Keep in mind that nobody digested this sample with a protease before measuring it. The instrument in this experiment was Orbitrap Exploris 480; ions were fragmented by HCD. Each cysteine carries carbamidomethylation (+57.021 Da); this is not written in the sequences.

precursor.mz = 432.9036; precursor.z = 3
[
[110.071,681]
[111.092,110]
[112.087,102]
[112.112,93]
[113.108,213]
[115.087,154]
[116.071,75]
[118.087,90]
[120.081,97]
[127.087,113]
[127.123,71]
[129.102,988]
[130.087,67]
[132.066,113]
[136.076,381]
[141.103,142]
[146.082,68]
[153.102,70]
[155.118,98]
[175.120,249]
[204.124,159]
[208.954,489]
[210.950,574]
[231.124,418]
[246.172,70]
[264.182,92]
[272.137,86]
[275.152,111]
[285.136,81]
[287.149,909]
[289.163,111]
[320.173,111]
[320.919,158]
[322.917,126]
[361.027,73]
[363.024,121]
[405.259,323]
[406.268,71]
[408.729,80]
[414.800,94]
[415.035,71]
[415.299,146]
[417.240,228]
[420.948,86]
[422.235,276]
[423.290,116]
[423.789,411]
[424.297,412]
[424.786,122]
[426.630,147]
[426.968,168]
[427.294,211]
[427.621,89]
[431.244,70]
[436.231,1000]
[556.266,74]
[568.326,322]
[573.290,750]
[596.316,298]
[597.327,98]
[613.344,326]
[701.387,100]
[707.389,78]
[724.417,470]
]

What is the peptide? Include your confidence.
RYLYKHFNR, 0.99

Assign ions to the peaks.
110.07 [H immonium]; 112.09 [R-17 immonium]; 120.08 [F immonium]; 136.08 [Y immonium]; 175.12 [y1]; 272.14 [y2-17]; 285.14 [internal HF]; 287.15 [y4^2+]; 289.16 [y2]; 320.17 [b2]; 405.26 [a3]; 422.24 [b6-18^2+]; 431.24 [b6^2+]; 436.23 [y3]; 556.27 [y4-17]; 568.33 [a4]; 573.29 [y4]; 596.32 [b4]; 701.39 [y5]; 707.39 [b5-17]; 724.42 [b5]

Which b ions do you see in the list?
b2, b4, b5 and b6.